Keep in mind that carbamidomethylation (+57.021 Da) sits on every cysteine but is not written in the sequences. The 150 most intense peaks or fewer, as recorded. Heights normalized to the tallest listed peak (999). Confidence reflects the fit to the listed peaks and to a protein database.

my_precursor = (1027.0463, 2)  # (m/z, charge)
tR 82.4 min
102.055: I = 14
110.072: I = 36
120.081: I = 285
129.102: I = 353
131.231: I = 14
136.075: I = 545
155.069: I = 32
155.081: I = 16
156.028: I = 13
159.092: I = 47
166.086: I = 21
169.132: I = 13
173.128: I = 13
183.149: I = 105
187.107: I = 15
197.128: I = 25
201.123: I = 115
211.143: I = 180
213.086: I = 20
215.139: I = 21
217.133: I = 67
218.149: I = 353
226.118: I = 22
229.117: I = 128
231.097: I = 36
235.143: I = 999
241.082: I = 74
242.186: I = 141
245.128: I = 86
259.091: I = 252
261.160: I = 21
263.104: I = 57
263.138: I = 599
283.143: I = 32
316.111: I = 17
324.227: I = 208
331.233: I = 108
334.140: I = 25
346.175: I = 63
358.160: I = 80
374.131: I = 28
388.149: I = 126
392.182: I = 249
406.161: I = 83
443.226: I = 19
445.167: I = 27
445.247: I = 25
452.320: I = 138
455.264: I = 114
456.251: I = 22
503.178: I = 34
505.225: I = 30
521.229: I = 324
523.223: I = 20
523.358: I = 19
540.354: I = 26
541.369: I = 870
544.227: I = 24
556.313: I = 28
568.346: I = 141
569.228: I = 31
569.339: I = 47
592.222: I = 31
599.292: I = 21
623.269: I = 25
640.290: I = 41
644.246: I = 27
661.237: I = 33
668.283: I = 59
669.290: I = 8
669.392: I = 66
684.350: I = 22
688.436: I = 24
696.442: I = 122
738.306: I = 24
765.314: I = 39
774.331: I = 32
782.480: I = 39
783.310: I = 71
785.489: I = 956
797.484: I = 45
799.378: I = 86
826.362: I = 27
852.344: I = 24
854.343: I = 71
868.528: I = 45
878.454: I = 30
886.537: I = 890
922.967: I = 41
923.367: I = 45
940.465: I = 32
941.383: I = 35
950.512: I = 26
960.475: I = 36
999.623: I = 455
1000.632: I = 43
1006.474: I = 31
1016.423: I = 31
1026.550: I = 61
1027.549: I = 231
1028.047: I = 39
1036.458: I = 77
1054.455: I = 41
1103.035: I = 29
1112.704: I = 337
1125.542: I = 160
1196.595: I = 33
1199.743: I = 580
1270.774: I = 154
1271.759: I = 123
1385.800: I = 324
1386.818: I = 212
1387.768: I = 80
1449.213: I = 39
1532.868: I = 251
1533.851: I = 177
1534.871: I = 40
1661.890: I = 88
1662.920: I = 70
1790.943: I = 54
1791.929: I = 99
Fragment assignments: 218.149 [y2]; 331.233 [y3]; 541.369 [y5]; 688.436 [y6]; 785.489 [y7]; 886.537 [y8]; 999.623 [y9]; 1112.704 [y10]; 1199.743 [y11]; 1270.774 [y12]; 1385.800 [y13]; 1532.868 [y14]; 1661.890 [y15]; 1790.943 [y16]; 263.138 [b2]; 392.182 [b3]; 521.229 [b4]; 668.283 [b5]; 783.310 [b6]; 854.343 [b7]; 941.383 [b8]; 1054.455 [b9]; 201.123 [y2-NH3]; 868.528 [y8-H2O]; 245.128 [b2-H2O]; 765.314 [b6-H2O]; 923.367 [b8-H2O]; 1036.458 [b9-H2O]; 235.143 [a2]; 826.362 [a7]; 183.149 [int(PL-CO)]; 197.128 [int(LT-H2O)]; 211.143 [int(PL)]; 215.139 [int(LT)]; 229.117 [int(VE)]; 231.097 [int(EE-CO)]; 241.082 [int(EE-H2O)]; 242.186 [int(LK)]; 259.091 [int(EE)]; 263.104 [int(FD)]; 324.227 [int(PLL)]; 334.140 [int(FDA)]; 346.175 [int(TPF)]; 358.160 [int(VEE)]; 388.149 [int(EEF-H2O)]; 406.161 [int(EEF)]; 443.226 [int(TPFP)]; 452.320 [int(PLLK)]; 455.264 [int(PFPL)]; 505.225 [int(VEEF)]; 568.346 [int(PFPLL)]; 696.442 [int(PFPLLK)]; 102.055 [E immonium]; 120.081 [F immonium]; 136.075 [Y immonium]; 669.290 [b5 isotope]; 1000.632 [y9 isotope]
Leading candidate: YVEEFDASLLTPFPLLKA (near certain, 99%)
Modified residues: none
Formula: C99H149N19O28
Monoisotopic mass: 2052.0819 Da
Backbone bonds with an ion: 14 of 17
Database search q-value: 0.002
Neutral mass: 2052.078 Da
Residues whose order the peaks leave open: Y1-V2, P14-L15, K17-A18

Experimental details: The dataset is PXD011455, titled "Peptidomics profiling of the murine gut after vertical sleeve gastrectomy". The sample derives from Mus musculus. Prep note: protease digestion skipped. The spectra were recorded on Q Exactive.